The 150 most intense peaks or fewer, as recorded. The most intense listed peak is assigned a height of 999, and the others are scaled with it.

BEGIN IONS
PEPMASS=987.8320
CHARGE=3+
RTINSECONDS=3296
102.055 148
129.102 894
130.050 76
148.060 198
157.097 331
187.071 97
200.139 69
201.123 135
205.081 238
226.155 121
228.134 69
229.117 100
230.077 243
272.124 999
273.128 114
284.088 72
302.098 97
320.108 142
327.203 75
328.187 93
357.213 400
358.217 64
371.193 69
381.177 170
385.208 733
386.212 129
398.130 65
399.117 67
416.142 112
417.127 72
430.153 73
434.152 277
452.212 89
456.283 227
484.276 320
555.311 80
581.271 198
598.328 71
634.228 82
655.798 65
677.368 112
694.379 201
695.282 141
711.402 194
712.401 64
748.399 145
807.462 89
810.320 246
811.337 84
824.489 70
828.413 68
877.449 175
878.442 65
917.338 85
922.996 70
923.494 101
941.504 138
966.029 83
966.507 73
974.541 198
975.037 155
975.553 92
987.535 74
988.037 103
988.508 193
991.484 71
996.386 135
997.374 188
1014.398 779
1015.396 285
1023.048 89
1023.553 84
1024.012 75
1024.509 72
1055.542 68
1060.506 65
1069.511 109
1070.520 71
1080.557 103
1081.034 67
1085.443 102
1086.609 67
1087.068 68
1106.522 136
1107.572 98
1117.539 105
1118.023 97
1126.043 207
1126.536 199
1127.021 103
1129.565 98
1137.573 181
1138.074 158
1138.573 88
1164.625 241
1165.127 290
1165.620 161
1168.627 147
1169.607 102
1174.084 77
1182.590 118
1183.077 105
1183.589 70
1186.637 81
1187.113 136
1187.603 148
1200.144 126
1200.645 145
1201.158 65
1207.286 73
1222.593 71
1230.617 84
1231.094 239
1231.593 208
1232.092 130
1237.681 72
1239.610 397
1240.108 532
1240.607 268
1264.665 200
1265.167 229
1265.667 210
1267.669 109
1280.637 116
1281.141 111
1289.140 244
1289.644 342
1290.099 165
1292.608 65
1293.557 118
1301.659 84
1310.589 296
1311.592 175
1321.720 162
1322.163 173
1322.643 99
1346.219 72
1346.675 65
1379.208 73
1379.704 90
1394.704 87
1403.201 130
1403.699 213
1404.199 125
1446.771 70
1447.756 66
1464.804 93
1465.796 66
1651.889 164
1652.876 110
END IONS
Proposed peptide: GVDLVNLLEDIDKNLPKAPPADAENDGE [99%]
Mods: none
Molecular formula: C127H205N33O48
Calculated monoisotopic mass: 2960.4615 Da
Precursor mass error: +4.3 ppm
Neutral mass: 2960.474 Da
Residues the ladder does not order: G1-V2, E9-L15, P16-K17, P20-D22
Assigned peaks:
ion	m/z
Imm-E	102.055
a2	129.102
y1-H2O	130.050
y1	148.060
b2	157.097
y2-H2O	187.071
int. KA	200.139
int. DL-CO	201.123
y2	205.081
int. PK	226.155
int. NL	228.134
int. DL	229.117
int. ND	230.077
b3	272.124
b3 iso1	273.128
y3-H2O	302.098
y3	320.108
int. LVN	327.203
int. VDL	328.187
a4	357.213
a4 iso1	358.217
int. PPAD	381.177
b4	385.208
b4 iso1	386.212
y4-H2O	416.142
y4-NH3	417.127
int. DAEN	430.153
y4	434.152
int. PPADA	452.212
a5	456.283
b5	484.276
b6	598.328
y6	634.228
y13(2+)	655.798
b7-NH3	694.379
b7	711.402
b7 iso1	712.401
b8-NH3	807.462
b8	824.489
y9	917.338
b18-NH3(2+)	966.029
b18(2+)	974.541
b18(2+) iso1	975.037
y10-H2O	996.386
y10-NH3	997.374
y10	1014.398
y10 iso1	1015.396
y20-H2O(2+)	1060.506
y20(2+)	1069.511
y11	1085.443
y21-NH3(2+)	1117.539
y21(2+)	1126.043
y21(2+) iso1	1126.536
b22(2+)	1164.625
b22(2+) iso1	1165.127
b22(2+) iso2	1165.620
y22-NH3(2+)	1174.084
y22(2+)	1182.590
b23(2+)	1200.144
b23(2+) iso1	1200.645
y23-NH3(2+)	1231.094
y23-NH3(2+) iso1	1231.593
y23-NH3(2+) iso2	1232.092
y23(2+)	1239.610
y23(2+) iso1	1240.108
y23(2+) iso2	1240.607
b24(2+)	1264.665
b24(2+) iso1	1265.167
b24(2+) iso2	1265.667
y24-NH3(2+)	1280.637
y24-NH3(2+) iso1	1281.141
y24(2+)	1289.140
y24(2+) iso1	1289.644
y13-NH3	1293.557
y13	1310.589
y13 iso1	1311.592
b26(2+)	1379.208
b26(2+) iso1	1379.704
y26(2+)	1403.201
y26(2+) iso1	1403.699
y26(2+) iso2	1404.199
b15	1651.889

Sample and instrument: Species: Akkermansia muciniphila ATCC BAA-835. The digestion used trypsin. Precursors were fragmented using HCD; instrument: Orbitrap Exploris 480.